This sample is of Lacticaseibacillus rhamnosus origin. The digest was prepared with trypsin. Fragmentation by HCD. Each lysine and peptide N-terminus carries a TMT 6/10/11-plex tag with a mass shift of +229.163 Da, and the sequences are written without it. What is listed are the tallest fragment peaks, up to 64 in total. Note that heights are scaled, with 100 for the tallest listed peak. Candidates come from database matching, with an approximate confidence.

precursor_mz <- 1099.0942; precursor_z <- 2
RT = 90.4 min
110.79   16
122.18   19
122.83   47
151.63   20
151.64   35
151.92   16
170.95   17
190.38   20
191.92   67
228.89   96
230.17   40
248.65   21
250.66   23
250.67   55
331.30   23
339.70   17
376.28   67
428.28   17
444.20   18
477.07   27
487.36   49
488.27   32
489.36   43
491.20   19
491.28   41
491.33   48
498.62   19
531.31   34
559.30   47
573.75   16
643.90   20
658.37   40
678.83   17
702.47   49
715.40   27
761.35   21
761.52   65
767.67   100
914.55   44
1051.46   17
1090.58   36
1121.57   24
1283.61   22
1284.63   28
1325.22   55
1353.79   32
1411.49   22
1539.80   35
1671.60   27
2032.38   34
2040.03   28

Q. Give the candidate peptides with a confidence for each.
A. GSNAVGYQNYPDNVIK
Conf.: 99%
Alternatives: none in contention

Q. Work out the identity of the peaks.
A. 230.17 [whole tag] | 376.28 [y1+] | 488.27 [b3+] | 489.36 [y2+] | 531.31 [a4+] | 559.30 [b4+] | 658.37 [b5+] | 702.47 [y4+] | 715.40 [b6+] | 914.55 [y6+] | 1090.58 [p-NH3++] | 1539.80 [y11+]

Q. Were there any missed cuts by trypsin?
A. Zero missed sites.

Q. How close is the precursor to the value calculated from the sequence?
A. Calculated m/z 1099.0863 implies an error of +7.2 ppm.

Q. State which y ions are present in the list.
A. y1, y2, y4, y6 and y11.

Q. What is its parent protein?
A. Pyruvate carboxylase (CYJ91_02640, A0AAP8J2V9), residues 610 to 625 (other genes whose proteins hold it: 3).